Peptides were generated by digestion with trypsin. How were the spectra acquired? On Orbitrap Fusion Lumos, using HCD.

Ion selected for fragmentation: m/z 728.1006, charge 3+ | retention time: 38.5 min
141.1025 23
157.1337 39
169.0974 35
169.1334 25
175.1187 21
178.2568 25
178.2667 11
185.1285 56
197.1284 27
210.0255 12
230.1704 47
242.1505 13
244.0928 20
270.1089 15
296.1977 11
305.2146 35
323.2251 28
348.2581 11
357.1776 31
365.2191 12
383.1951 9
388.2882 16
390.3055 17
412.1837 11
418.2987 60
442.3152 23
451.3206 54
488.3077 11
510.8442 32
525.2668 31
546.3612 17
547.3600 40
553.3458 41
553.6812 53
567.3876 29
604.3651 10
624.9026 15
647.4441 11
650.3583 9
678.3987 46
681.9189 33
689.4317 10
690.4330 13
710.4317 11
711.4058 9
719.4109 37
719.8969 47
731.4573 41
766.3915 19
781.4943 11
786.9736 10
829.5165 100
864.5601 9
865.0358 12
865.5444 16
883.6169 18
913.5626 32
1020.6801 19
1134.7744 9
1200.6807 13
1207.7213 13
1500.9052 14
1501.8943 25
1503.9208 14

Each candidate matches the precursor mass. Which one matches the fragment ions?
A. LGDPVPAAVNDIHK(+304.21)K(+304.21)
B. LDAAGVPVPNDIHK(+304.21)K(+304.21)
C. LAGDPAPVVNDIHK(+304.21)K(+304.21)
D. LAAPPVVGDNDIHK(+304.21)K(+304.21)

Answer: C

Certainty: 0.99
Marked peaks:
a2 157.1337
b2 185.1285
b3 242.1505
AGD internal 244.0928
GDP internal 270.1089
PVV internal 296.1977
whole tag 305.2146
b4 357.1776
PAPV internal 365.2191
y2++ 442.3152
y1 451.3206
y3++ 510.8442
b6 525.2668
y4++ 567.3876
y5++ 624.9026
y6++ 681.9189
y7++ 731.4573
y9++ 829.5165
y10++ 865.0358
y10++ isotope 865.5444
y2 883.6169
y11++ 913.5626
y3 1020.6801